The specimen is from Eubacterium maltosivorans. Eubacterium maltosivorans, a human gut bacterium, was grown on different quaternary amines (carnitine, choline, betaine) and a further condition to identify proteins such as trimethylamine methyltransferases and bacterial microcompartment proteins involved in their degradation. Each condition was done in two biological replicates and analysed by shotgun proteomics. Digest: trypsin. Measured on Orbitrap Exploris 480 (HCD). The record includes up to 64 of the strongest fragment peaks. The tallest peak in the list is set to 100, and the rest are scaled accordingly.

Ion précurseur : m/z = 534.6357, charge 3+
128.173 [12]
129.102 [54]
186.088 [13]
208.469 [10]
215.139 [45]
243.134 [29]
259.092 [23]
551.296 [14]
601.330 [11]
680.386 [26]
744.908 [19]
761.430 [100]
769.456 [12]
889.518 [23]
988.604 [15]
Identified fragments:
mz,ion
551.30,y4
761.43,y6
889.52,y7
988.60,y8
680.39,y11++
744.91,y12++
243.13,b2
215.14,a2
259.09,int EE
Potential peptides:
1) LEEELVKPIYNVR (99%)
Molecular formula: C73H120N18O22; Mass error: +1.8 ppm; Bonds covered: 6 of 12; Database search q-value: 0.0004; Order not fixed by the main ion series: E3-L5, P8-I9, Y10-R13